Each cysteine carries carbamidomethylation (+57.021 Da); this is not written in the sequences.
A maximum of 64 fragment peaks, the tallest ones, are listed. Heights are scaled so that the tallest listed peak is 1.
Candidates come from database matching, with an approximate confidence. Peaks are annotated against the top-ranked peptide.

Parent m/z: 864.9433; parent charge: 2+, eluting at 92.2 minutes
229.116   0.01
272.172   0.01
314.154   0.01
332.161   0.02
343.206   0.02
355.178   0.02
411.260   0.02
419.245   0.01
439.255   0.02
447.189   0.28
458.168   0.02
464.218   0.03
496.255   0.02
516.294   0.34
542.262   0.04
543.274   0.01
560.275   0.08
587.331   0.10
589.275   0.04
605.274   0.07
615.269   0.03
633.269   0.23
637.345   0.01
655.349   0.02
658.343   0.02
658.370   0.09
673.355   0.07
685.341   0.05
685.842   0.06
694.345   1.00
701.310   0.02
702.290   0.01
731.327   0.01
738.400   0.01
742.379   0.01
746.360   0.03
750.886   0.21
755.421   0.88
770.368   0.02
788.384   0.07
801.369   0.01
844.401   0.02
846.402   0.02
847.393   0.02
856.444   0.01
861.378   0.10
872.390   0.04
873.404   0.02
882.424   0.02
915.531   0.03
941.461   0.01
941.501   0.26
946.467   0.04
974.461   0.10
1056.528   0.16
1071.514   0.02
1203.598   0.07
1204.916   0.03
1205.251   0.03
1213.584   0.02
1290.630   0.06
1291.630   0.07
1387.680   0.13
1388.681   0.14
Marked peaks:
b2 229.12
y2 272.17
int. PSF 332.16
int. WPA 355.18
a4 411.26
y3 419.25
b4 439.26
int. PSFD 447.19
y4 516.29
y5 587.33
int. PSFDW 633.27
b6-H2O 655.35
y6 658.37
b6 673.36
y12-H2O^2 685.34
y12-H2O^2 13C 685.84
y12^2 694.35
y7-NH3 738.40
y13-NH3^2 742.38
y13^2 750.89
y7 755.42
b7-H2O 770.37
b7 788.38
y8 941.50
a8 946.47
b8 974.46
y9 1056.53
b9 1071.51
y10 1203.60
b11 1213.58
y11 1290.63
y11 13C 1291.63
y12 1387.68
y12 13C 1388.68
Proposed peptide: LDIPSFDWPAAPFPR
Certainty: 99%
Modified residues: none
Formula: C84H117N19O21
Theoretical neutral mass: 1727.8671 Da
Precursor mass error: +2.8 ppm
Intensity explained: 84%
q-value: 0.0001
Measured neutral mass: 1727.872 Da
Residues the ladder does not order: L1-D2, P14-R15

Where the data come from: Sample origin: Adineta vaga. Recorded for this sample: material: whole animal soluble protein extract. Proteins were cut into peptides with trypsin. The peptides were measured on timsTOF Pro.